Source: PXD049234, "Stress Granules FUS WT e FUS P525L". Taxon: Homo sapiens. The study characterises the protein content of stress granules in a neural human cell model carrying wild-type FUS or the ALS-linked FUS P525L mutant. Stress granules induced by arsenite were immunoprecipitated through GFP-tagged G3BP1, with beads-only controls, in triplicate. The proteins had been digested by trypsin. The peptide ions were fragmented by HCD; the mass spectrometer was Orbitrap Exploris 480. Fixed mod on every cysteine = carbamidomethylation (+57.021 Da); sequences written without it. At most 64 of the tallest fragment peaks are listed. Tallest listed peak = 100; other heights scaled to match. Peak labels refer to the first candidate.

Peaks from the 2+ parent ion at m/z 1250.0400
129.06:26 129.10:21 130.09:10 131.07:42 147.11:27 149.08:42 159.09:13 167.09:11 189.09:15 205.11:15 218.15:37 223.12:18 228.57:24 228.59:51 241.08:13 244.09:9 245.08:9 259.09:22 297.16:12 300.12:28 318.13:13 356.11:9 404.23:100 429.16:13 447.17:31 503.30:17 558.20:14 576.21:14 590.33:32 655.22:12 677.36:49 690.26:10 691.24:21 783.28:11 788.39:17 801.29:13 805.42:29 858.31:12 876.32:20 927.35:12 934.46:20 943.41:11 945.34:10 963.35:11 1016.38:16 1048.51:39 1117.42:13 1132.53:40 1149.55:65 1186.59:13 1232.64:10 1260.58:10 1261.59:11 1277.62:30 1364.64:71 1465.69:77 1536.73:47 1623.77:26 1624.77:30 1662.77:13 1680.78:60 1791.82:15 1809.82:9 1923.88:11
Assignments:
mz,ion
147.11,y1
218.15,y2
404.23,y3
503.30,y4
590.33,y5
677.36,y6
805.42,y7
934.46,y8
1048.51,y9
1149.55,y10
1277.62,y11
1364.64,y12
1465.69,y13
1536.73,y14
1623.77,y15
1680.78,y16
1923.88,y18
189.09,b2
318.13,b3
447.17,b4
576.21,b5
691.24,b6
876.32,b8
963.35,b9
129.10,y1-H2O
130.09,y1-NH3
788.39,y7-NH3
1132.53,y10-NH3
1260.58,y11-NH3
1662.77,y16-H2O
1791.82,y17-NH3
300.12,b3-H2O
429.16,b4-H2O
558.20,b5-H2O
801.29,b7-H2O
858.31,b8-H2O
945.34,b9-H2O
1016.38,b10-H2O
1117.42,b11-H2O
241.08,internal-EE-H2O
244.09,internal-DQ
245.08,internal-ED
259.09,internal-EE
159.09,imm W
1261.59,y11-NH3 isotope
1624.77,y15 isotope
Match: STEEEDQGSATSQTNEQSSVWAK (confidence 0.99)
Formula: C100H155N29O46; Theoretical neutral mass: 2498.0681 Da; Cleavages seen: 21 of 22; Protein: Trinucleotide repeat-containing gene 6A protein (TNRC6A, Q8NDV7); Location: 643-665; Taxon: Homo sapiens; Neutral mass: 2498.065 Da